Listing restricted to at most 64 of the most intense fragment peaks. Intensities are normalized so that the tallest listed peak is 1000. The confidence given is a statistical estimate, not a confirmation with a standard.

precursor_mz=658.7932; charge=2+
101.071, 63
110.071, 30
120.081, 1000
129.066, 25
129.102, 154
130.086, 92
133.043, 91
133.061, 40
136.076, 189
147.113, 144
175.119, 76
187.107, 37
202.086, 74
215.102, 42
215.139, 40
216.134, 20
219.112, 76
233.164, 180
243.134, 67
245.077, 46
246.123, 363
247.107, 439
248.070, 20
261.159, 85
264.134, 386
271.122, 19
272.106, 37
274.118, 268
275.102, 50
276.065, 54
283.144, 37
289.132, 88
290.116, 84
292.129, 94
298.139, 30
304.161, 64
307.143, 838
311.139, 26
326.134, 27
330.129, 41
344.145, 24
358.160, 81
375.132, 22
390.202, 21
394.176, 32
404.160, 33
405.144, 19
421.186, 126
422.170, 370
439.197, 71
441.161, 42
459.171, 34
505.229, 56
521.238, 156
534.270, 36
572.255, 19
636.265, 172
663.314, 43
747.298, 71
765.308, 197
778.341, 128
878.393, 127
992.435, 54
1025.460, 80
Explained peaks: y1 +K at 147.113, y2 +C(cam) at 307.143, y3 +D at 422.170, y4 +V at 521.238, y5 +D at 636.265, y6 +E at 765.308, y7 +L at 878.393, y8 +F at 1025.460, b2 +QY at 292.129, b3 +F at 439.197, y1-H2O at 129.102, y1-NH3 at 130.086, y2-H2O at 289.132, y2-NH3 at 290.116, y3-H2O at 404.160, y3-NH3 at 405.144, y6-H2O at 747.298, b2-H2O at 274.118, b2-NH3 at 275.102, b3-H2O at 421.186, b4-H2O at 534.270, b5-H2O at 663.314, b6-H2O at 778.341, b8-H2O at 992.435, a1 at 101.071, a2 at 264.134, internal-DV-CO at 187.107, internal-DV at 215.102, internal-LE-CO at 215.139, internal-FL-CO at 233.164, internal-LE at 243.134, internal-ED at 245.077, internal-DC(cam)-CO at 248.070, internal-FL at 261.159, internal-DC(cam) at 276.065, internal-YF-CO at 283.144, internal-YF at 311.139, internal-EDV-H2O at 326.134, internal-DVD at 330.129, internal-EDV at 344.145, internal-LED at 358.160, internal-VDC(cam) at 375.132, internal-FLE at 390.202, internal-EDVD at 459.171, internal-FLED at 505.229, imm F at 120.081, imm C(cam) at 133.043, imm Y at 136.076
Best hit: QYFLEDVDC(cam)K
Confidence: 99%
Other candidates: none found
PTMs: carbamidomethylation on C9; Monoisotopic mass: 1315.5755 Da; Error: -2.7 ppm; Share of listed intensity explained: 82%; Bonds covered: 8 of 9; From protein: Protein kinase C delta type (PRKCD, Q05655); Protein positions: 119-128; Species: Homo sapiens; Measured neutral mass: 1315.572 Da; Order not fixed by the main ion series: Q1-Y2

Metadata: Taxon: Homo sapiens. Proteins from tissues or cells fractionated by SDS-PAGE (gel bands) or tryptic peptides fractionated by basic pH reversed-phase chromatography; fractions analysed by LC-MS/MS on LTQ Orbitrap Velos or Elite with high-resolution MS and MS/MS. Experimental condition: clinical group: histologically normal; time: adult; material: monocytes; extract: basic reversed-phase peptide fractionation; method: basic reversed-phase fractionation, LTQ Orbitrap Velos; fraction: 20. Acquired with HCD fragmentation.